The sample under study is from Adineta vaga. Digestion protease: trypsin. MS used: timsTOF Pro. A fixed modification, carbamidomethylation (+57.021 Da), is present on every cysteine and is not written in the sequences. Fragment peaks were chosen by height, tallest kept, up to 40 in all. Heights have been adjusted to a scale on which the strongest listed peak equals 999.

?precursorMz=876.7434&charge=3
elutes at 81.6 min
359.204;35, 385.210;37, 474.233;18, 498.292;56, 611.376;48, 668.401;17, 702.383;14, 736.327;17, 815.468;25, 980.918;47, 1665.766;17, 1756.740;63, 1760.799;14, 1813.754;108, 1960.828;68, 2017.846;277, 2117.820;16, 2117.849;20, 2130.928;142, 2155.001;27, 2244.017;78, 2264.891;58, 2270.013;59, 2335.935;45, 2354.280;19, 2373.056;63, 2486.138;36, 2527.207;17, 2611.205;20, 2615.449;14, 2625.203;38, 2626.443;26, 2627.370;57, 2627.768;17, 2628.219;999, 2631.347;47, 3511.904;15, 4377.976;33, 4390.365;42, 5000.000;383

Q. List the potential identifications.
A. AALELLGFGPCHHMMNIFDDPSR
Reliability: firm, 99%

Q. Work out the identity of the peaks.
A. 359.204 (y3), 474.233 (y4), 736.327 (y6), 1756.740 (y14), 1813.754 (y15), 1960.828 (y16), 980.918 (y16^2), 2017.846 (y17), 2130.928 (y18), 2244.017 (y19), 2373.056 (y20), 2486.138 (y21), 385.210 (b4), 498.292 (b5), 611.376 (b6), 668.401 (b7), 815.468 (b8), 1665.766 (b15), 2155.001 (b19), 2270.013 (b20), 2628.219 (precursor)

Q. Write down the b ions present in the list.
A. b4, b5, b6, b7, b8, b15, b19 and b20.